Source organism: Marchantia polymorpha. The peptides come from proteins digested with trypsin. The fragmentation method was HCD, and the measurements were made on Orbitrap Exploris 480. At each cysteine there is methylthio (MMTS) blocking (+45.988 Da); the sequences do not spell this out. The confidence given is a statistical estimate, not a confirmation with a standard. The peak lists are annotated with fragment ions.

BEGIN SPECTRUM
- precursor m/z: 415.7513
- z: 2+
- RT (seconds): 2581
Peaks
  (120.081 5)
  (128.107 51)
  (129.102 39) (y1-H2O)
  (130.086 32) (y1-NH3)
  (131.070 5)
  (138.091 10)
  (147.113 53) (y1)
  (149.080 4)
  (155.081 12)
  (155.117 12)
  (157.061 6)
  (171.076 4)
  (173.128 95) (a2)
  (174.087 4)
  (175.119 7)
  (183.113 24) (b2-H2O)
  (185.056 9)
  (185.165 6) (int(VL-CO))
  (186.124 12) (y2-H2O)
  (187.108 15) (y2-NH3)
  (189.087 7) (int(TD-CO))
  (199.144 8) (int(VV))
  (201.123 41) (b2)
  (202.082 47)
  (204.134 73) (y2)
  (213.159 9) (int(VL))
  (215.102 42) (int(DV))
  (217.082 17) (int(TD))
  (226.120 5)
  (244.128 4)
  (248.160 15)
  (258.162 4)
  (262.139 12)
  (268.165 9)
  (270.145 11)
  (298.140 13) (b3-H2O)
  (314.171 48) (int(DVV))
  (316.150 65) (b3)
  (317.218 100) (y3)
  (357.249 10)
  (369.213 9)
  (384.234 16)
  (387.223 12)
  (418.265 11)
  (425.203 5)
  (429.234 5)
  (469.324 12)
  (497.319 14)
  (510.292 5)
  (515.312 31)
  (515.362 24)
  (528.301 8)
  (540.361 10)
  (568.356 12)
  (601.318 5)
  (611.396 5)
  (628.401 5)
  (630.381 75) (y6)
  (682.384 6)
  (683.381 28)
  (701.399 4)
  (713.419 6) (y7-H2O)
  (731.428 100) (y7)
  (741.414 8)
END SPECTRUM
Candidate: VTDVVLGK, probability 99%
Modified residues: none
Chemical formula: C37H67N9O12
Monoisotopic mass: 829.4909 Da
Mass error: -3.5 ppm
Matched intensity: 65%
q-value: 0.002
Observed mass: 829.488 Da